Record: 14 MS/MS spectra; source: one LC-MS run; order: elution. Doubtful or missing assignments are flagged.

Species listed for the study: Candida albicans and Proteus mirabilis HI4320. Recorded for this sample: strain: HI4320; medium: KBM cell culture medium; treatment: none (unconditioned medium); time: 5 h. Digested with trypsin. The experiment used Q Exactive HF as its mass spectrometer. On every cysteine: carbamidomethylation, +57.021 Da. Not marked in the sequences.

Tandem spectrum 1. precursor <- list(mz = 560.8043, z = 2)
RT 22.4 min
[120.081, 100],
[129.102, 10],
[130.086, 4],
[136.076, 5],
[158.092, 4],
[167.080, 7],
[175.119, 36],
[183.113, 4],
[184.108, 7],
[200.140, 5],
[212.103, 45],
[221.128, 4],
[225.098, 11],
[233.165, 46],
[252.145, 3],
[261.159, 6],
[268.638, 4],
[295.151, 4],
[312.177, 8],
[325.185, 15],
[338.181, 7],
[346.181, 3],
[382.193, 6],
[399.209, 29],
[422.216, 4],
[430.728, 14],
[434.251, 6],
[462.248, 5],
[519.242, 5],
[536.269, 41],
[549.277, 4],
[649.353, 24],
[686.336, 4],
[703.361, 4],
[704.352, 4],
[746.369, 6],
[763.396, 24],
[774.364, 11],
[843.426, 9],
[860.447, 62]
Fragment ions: 175.119: y1, 312.177: y2, 399.209: y3, 536.269: y4, 268.638: y4++, 649.353: y5, 763.396: y6, 860.447: y7, 430.728: y7++, 261.159: b2, 158.092: y1-NH3, 295.151: y2-NH3, 519.242: y4-NH3, 746.369: y6-NH3, 843.426: y7-NH3, 422.216: y7-NH3++, 233.165: a2, 184.108: int PN-CO, 212.103: int PN, 225.098: int HS, 325.185: int LPN, 338.181: int LHS, 462.248: int PNLH, 549.277: int PNLHS, 686.336: int PNLHSH, 120.081: F immonium
Likeliest peptide: FLPNLHSHR
Assignment confidence: confident
Other candidates: none
Molecular formula: C51H77N17O12
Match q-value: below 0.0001
From protein: Large ribosomal subunit protein bL28 (rpmB, B4F0W9)

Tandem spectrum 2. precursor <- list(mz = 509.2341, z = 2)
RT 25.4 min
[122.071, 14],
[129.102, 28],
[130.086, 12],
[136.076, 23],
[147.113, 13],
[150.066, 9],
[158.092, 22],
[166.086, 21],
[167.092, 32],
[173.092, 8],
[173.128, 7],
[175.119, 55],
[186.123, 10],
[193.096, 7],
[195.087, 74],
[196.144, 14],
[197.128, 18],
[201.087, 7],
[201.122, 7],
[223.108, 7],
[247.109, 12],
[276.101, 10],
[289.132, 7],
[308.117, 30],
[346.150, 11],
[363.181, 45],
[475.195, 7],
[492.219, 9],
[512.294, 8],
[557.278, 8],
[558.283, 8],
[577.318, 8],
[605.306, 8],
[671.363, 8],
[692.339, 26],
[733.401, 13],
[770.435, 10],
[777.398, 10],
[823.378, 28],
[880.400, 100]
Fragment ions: 175.119: y1, 363.181: y3, 492.219: y4, 605.306: y5, 692.339: y6, 823.378: y7, 880.400: y8, 195.087: b2, 158.092: y1-NH3, 289.132: y2-NH3, 346.150: y3-NH3, 475.195: y4-NH3, 308.117: b3-H2O, 167.092: a2, 173.128: int SL-CO, 201.122: int SL, 276.101: int GMS
Likeliest peptide: HGMSLEGMR
Assignment confidence: confident
Other candidates: none
Molecular formula: C40H68N14O13S2
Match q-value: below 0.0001
From protein: Glutamate dehydrogenase (gdhA, B4F018)

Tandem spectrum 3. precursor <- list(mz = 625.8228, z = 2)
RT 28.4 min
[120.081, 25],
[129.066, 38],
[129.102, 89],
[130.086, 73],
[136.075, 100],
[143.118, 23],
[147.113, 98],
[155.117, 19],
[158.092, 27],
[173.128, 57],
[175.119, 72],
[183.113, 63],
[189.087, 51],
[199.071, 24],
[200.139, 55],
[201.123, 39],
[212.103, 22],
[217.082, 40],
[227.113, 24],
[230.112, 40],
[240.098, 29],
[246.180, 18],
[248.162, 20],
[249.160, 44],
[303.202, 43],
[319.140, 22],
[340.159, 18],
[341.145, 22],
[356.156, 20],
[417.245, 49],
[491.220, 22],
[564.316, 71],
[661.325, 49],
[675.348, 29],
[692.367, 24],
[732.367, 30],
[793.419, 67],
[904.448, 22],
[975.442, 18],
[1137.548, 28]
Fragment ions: 147.113: y1, 246.180: y2, 303.202: y3, 417.245: y4, 564.316: y5, 692.367: y6, 793.419: y7, 1137.548: y10, 201.123: b2, 129.102: y1-H2O, 130.086: y1-NH3, 675.348: y6-NH3, 904.448: y8-NH3, 183.113: b2-H2O, 173.128: a2, 189.087: int SE-CO, 199.071: int SE-H2O, 212.103: int QT-H2O, 217.082: int SE, 230.112: int QT, 319.140: int FNG, 491.220: int TQFN, 120.081: F immonium
Likeliest peptide: ISEQTQFNGVK
Assignment confidence: confident
Other candidates: none
Molecular formula: C54H87N15O19
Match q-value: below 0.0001

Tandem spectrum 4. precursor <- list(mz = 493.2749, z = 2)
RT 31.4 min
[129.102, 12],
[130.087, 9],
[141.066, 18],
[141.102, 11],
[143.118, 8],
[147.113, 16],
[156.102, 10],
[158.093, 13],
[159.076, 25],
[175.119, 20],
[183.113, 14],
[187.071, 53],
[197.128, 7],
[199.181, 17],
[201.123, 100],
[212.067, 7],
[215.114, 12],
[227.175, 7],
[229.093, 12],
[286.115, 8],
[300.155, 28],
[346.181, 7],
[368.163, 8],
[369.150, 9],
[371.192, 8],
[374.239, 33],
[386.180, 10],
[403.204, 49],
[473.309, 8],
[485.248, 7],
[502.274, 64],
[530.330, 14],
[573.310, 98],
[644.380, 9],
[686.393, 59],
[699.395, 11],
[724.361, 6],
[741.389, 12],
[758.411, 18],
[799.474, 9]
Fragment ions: 175.119: y1, 346.181: y3, 403.204: y4, 502.274: y5, 573.310: y6, 686.393: y7, 799.474: y8, 187.071: b2, 300.155: b3, 158.093: y1-NH3, 215.114: y2-NH3, 386.180: y4-NH3, 485.248: y5-NH3, 159.076: a2, 199.181: int IL-CO, 227.175: int IL, 229.093: int GNG
Likeliest peptide: GEILAVGNGR
Assignment confidence: confident
Other candidates: none
Molecular formula: C41H72N14O14
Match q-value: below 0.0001
From protein: Co-chaperonin GroES (groES, B4EXE3)
Probably co-isolated: DLNNGVGGLK (2+, m/z 493.77): 147.113: y1, 374.239: y4, 473.309: y5, 530.330: y6, 758.411: y8

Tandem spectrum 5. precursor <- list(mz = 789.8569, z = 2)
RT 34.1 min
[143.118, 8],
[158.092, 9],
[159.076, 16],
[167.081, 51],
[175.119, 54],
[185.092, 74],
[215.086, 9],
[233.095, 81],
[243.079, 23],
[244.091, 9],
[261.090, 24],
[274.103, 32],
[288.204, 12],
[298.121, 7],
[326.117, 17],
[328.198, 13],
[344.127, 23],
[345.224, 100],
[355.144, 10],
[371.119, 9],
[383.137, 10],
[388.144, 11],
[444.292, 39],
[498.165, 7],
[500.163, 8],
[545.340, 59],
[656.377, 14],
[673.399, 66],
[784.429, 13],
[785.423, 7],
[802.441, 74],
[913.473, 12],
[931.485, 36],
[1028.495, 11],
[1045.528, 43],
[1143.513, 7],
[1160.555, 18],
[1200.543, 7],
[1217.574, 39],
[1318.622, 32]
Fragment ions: 175.119: y1, 288.204: y2, 345.224: y3, 444.292: y4, 545.340: y5, 673.399: y6, 802.441: y7, 931.485: y8, 1045.528: y9, 1160.555: y10, 1217.574: y11, 1318.622: y12, 261.090: b2, 158.092: y1-NH3, 328.198: y3-NH3, 656.377: y6-NH3, 784.429: y7-H2O, 913.473: y8-H2O, 1028.495: y9-NH3, 1200.543: y11-NH3, 243.079: b2-H2O, 344.127: b3-H2O, 233.095: a2, 159.076: int TG, 244.091: int NE, 274.103: int TGD, 388.144: int TGDN
Likeliest peptide: EMTGDNEEQTVGIR
Assignment confidence: confident
Other candidates: none
Molecular formula: C62H103N19O27S
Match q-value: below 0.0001
From protein: Chaperonin GroEL (groEL, B4EXE2)

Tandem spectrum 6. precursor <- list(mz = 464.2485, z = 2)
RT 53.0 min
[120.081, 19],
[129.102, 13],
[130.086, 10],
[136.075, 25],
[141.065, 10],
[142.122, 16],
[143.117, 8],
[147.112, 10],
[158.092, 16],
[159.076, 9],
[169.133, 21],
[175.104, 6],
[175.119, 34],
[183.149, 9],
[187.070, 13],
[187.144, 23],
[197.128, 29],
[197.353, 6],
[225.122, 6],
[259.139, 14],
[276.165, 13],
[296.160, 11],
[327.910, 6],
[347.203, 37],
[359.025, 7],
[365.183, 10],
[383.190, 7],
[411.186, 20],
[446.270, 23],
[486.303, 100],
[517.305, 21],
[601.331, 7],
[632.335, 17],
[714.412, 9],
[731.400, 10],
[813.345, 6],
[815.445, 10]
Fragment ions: 175.119: y1, 276.165: y2, 347.203: y3, 446.270: y4, 517.305: y5, 632.335: y6, 225.122: b2, 296.160: b3, 411.186: b4, 158.092: y1-NH3, 259.139: y2-NH3, 197.128: a2, 383.190: a4
Likeliest peptide: [Gln->pyro-Glu]-QLADAVATR
Assignment confidence: confident
Other candidates: none
Molecular formula: C39H66N12O14
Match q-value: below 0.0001
From protein: Phospho-2-dehydro-3-deoxyheptonate aldolase (aroG, B4ESS9)

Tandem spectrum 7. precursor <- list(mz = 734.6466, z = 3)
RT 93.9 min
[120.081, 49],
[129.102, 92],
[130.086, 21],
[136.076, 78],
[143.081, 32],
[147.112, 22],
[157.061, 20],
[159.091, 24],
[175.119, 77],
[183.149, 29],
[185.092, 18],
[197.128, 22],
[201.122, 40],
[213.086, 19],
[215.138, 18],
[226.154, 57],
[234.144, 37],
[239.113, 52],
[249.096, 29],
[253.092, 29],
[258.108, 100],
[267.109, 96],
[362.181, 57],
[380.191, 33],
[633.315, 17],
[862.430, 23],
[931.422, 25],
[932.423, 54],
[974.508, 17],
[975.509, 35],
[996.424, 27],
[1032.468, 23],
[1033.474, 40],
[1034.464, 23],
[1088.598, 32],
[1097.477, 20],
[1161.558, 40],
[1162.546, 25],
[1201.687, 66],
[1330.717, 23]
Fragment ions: 147.112: y1, 234.144: y2, 253.092: b2, 249.096: b4++, 129.102: y1-H2O, 130.086: y1-NH3, 120.081: F immonium, 136.076: Y immonium, 159.091: W immonium
Likeliest peptide: HDPM[Oxidation]VNESYCETFGWVSK
Assignment confidence: tentative
Other candidates: none

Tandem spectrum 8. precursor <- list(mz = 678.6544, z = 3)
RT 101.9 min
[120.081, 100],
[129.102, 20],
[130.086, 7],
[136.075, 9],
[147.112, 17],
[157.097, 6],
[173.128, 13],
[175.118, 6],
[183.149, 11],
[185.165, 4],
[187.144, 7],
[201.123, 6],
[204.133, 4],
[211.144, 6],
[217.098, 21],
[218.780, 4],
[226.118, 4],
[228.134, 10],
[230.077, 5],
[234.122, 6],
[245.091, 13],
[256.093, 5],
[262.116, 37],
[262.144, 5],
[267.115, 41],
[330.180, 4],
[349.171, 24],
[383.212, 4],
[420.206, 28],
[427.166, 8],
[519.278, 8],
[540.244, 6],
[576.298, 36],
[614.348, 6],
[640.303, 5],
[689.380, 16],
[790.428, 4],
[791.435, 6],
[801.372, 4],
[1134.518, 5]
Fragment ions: 147.112: y1, 262.144: y2, 349.171: y3, 540.244: y9++, 129.102: y1-H2O, 130.086: y1-NH3, 201.123: a2, 120.081: F immonium
Likeliest peptide: DITLHEVFEAIQECSDK
Assignment confidence: fairly confident
Other candidates: none
Molecular formula: C87H136N22O32S
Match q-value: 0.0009
From protein: ORC1/DEAH AAA+ ATPase domain-containing protein (chn2-6, A0A218MNV0)

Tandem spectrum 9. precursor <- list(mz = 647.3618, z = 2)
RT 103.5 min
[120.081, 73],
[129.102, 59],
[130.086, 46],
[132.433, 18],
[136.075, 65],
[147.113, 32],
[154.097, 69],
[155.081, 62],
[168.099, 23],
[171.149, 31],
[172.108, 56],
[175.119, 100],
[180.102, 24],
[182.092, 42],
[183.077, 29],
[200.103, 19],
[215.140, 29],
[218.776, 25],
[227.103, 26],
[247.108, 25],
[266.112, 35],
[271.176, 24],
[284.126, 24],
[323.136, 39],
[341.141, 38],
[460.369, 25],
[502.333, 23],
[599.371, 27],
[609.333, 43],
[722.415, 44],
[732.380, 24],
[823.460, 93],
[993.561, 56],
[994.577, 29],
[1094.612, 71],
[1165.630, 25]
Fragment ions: 175.119: y1, 609.333: y5, 722.415: y6, 823.460: y7, 993.561: y9, 1094.612: y10, 200.103: b2, 271.176: y2-NH3, 182.092: b2-H2O, 183.077: b2-NH3, 284.126: b3-NH3, 341.141: b4-NH3, 172.108: a2, 215.140: int LT, 136.075: Y immonium
Likeliest peptide: QATGLTLASYIR
Assignment confidence: confident
Other candidates: none
Molecular formula: C57H96N16O18
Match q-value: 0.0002
From protein: AraC-family transcriptional regulator (PMI1178, B4EVW5)

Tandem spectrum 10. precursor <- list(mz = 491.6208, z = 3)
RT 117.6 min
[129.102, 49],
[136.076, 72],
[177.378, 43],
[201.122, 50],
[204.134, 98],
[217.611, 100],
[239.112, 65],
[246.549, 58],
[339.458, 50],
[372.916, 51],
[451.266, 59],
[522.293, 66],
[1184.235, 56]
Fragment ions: 204.134: y2, 239.112: b2, 451.266: b4, 522.293: b5, 129.102: y1-H2O, 201.122: int TV, 136.076: Y immonium
Likeliest peptide: HTVIALTSIYGIGK
Assignment confidence: fairly confident
Other candidates: none
Molecular formula: C68H113N17O19
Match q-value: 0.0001
From protein: Small ribosomal subunit protein uS13 (rpsM, B4F1K6)

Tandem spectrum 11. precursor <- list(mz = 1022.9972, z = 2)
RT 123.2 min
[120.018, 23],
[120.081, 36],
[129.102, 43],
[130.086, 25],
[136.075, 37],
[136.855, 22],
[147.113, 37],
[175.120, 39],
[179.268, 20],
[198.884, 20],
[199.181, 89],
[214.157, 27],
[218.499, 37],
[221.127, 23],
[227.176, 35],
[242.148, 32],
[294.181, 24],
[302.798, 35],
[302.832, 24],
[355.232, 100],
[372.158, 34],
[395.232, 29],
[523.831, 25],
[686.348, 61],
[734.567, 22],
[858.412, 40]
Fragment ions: 147.113: y1, 294.181: y2, 395.232: y3, 686.348: y5, 858.412: y7, 227.176: b2, 355.232: b3, 129.102: y1-H2O, 130.086: y1-NH3, 199.181: a2, 214.157: int IQ-CO, 242.148: int IQ, 120.081: F immonium, 136.075: Y immonium
Likeliest peptide: LIQLM[Oxidation]NETLDGDYQTFK
Assignment confidence: fairly confident
Other candidates: none
Molecular formula: C90H141N21O31S
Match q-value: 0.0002
From protein: Pyruvate dehydrogenase E1 component (aceE, B4F0Y8)

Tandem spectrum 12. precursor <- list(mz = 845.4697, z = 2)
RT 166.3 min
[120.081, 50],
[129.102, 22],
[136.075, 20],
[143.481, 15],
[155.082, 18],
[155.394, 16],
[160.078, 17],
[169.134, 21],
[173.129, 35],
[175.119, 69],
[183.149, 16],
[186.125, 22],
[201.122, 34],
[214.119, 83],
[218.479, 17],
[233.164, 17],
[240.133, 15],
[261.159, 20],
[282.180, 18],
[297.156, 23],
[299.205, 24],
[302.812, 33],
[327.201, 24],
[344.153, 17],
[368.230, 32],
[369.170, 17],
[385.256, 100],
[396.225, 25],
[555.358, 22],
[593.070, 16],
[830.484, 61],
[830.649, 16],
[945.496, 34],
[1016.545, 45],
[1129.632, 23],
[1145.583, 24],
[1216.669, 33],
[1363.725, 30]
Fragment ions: 175.119: y1, 385.256: y3, 555.358: y5, 830.484: y7, 945.496: y8, 1016.545: y9, 1129.632: y10, 1216.669: y11, 1363.725: y12, 214.119: b3, 327.201: b4, 368.230: y3-NH3, 186.125: a3, 299.205: a4, 173.129: int SI-CO, 201.122: int SI, 233.164: int IF-CO, 261.159: int IF, 120.081: F immonium
Likeliest peptide: GGVIFSIADQFGIPIR
Assignment confidence: confident
Other candidates: none
Molecular formula: C79H124N20O21
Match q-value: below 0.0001
From protein: Signal recognition particle receptor FtsY (ftsY, B4EX04)

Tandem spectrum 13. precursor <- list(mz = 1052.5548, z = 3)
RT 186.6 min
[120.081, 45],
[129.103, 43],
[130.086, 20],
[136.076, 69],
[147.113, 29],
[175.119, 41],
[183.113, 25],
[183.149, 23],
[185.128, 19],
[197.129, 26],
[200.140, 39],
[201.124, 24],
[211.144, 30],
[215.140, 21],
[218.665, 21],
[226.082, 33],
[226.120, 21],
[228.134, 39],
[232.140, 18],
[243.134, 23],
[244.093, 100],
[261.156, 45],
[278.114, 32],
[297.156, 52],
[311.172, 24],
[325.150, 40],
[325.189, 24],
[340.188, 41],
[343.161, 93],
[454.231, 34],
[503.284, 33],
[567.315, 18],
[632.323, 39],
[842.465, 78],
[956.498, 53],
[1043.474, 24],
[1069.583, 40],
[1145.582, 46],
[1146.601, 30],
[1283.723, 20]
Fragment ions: 147.113: y1, 261.156: y2, 503.284: y4, 632.323: y5, 842.465: y7, 956.498: y8, 1069.583: y9, 1283.723: y11, 244.093: b2, 343.161: b3, 129.103: y1-H2O, 130.086: y1-NH3, 226.082: b2-H2O, 325.150: b3-H2O, 183.113: int VT-H2O, 183.149: int PI-CO, 197.129: int LT-H2O, 200.140: int NL-CO, 201.124: int VT, 211.144: int PI, 215.140: int LT, 228.134: int NL, 243.134: int IE, 278.114: int YN, 325.189: int LNP, 340.188: int PIE, 454.231: int NPIE, 136.076: Y immonium
Likeliest peptide: ENVVTDNGNVILDVYNLTILNPIELENK
Assignment confidence: fairly confident
Other candidates: none
Molecular formula: C139H227N35O48
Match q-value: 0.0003
From protein: Ribose-5-phosphate isomerase A (rpiA, B4F0Q0)

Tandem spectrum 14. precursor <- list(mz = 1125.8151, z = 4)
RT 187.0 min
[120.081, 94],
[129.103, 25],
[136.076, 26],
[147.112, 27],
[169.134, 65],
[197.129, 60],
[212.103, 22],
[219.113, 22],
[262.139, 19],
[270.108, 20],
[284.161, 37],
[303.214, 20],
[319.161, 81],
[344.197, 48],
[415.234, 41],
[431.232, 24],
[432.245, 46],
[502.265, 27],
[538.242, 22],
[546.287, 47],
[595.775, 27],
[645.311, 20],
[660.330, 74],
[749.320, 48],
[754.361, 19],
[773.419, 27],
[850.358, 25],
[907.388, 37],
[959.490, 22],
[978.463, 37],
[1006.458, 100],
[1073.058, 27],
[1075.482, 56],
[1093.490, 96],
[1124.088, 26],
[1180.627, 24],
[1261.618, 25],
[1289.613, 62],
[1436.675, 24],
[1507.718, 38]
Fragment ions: 147.112: y1, 262.139: y2, 319.161: y3, 432.245: y4, 546.287: y5, 660.330: y6, 773.419: y7, 959.490: y8, 1073.058: y18++, 749.320: b6, 907.388: b8, 1006.458: b9, 1093.490: b10, 595.775: b11++, 1289.613: b12, 645.311: b12++, 1436.675: b13, 1507.718: b14, 754.361: b14++, 129.103: y1-H2O, 1075.482: b10-H2O, 538.242: b10-H2O++, 978.463: a9, 1261.618: a12, 169.134: int PV-CO, 197.129: int PV, 212.103: int PN, 219.113: int FA, 284.161: int VSP, 344.197: int PVF, 415.234: int PVFA, 120.081: F immonium, 136.076: Y immonium
Likeliest peptide: RFSENDTGVSPVFALGTEYAITPNIATRLEYQWINNIGDK
Assignment confidence: fairly confident
Other candidates: none
Molecular formula: C202H307N53O64
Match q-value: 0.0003
From protein: Outer membrane protein A (ompA, B4EVD6)